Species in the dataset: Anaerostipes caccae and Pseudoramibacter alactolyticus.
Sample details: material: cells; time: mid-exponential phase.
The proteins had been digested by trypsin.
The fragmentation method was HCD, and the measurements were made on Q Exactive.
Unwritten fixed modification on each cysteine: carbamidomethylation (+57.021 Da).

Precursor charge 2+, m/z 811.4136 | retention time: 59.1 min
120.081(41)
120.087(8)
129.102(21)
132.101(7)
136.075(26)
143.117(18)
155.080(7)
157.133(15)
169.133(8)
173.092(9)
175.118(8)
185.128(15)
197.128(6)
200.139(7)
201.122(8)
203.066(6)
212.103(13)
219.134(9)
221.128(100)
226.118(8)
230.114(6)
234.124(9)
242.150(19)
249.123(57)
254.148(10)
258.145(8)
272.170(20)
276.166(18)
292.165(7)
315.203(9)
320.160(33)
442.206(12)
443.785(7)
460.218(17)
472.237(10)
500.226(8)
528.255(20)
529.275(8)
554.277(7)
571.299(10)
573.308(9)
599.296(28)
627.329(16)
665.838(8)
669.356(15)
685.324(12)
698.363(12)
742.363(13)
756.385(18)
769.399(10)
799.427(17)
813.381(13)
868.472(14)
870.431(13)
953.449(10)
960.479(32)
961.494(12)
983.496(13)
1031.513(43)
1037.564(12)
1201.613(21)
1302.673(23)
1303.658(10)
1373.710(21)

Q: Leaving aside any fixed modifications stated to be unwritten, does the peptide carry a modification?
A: The answer is no.

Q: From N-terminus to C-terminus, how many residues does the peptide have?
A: 16 residues long.

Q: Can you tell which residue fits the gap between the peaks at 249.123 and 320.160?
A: The spacing comes out at 71.037. That corresponds to alanine (A), residue mass 71.037.

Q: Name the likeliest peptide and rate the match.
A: TFATGIAGFSHVVDSL
Certainty: 0.99

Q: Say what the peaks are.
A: 120.081: Imm-F, 132.101: y1, 155.080: int. AT-H2O, 157.133: int. IA-CO, 173.092: int. AT, 185.128: int. IA, 201.122: y2-H2O, 203.066: int. DS, 212.103: int. ATG-H2O, 219.134: y2, 221.128: a2, 230.114: int. ATG, 242.150: int. GIA, 249.123: b2, 292.165: a3, 320.160: b3, 460.218: b5-H2O, 573.308: b6-H2O, 669.356: y6, 756.385: y7, 960.479: y9, 1031.513: y10, 1201.613: y12, 1302.673: y13, 1373.710: y14

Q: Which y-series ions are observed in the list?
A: y1, y2, y6, y7, y9, y10, y12, y13 and y14.

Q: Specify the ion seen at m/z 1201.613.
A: At m/z 1201.613: y12, corresponding to the last 12 residues (GIAGFSHVVDSL), charge 1+.

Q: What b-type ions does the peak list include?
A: b2 and b3.